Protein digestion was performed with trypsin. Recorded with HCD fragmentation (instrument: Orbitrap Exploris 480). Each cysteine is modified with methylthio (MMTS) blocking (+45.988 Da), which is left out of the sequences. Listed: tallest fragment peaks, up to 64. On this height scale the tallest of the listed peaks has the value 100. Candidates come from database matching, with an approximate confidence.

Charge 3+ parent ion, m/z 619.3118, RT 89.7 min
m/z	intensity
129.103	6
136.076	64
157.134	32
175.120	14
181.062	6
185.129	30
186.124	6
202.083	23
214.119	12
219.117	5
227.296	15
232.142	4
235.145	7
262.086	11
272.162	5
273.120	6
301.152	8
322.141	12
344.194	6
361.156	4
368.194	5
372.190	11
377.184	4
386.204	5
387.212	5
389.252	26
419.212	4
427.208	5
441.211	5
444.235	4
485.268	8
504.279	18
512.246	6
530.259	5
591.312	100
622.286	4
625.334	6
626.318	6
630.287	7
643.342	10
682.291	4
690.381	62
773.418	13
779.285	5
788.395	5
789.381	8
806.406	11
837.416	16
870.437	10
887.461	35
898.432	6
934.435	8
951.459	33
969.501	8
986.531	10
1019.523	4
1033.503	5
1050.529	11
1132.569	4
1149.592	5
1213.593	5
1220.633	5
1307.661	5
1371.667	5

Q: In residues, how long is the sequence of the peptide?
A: 17 residues in total.

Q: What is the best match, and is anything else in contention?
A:
#1 IASNVSAYVNM[+15.9949]VSDTLR - 0.99

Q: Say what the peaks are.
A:
136.076 imm(Y)
157.134 a2+
175.120 y1+
185.129 b2+
186.124 y3-H2O++
202.083 SN internal
214.119 NV internal
262.086 NM[+15.9949] internal
272.162 b3+
273.120 ASN internal
301.152 SNV internal
322.141 SAY internal
361.156 VNM[+15.9949] internal
368.194 b4-H2O+
372.190 ASNV internal
377.184 YVN internal
386.204 b4+
387.212 y7-CH4SO++
389.252 y3+
419.212 y7++
485.268 b5+
504.279 y4+
591.312 y5+
625.334 b7-H2O+
626.318 b7-NH3+
643.342 b7+
690.381 y6+
773.418 y7-CH4SO+
788.395 b8-H2O+
789.381 b8-NH3+
806.406 b8+
837.416 y7+
887.461 b9-H2O+
934.435 y8-NH3+
951.459 y8+
986.531 y9-CH4SO+
1019.523 b10+
1033.503 y9-NH3+
1050.529 y9+
1149.592 y10-CH4SO+
1213.593 y10+
1220.633 y11-CH4SO+
1307.661 y12-CH4SO+
1371.667 y12+

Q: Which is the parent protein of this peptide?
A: Phragmoplastin DRP1E (DRP1E, Q9FNX5), residues 535 to 551 (shared; other genes: 2).

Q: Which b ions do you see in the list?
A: b2, b3, b4, b5, b7, b8 and b10.

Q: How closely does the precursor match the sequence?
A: The theoretical m/z is 619.3121, which gives an error of -0.5 ppm.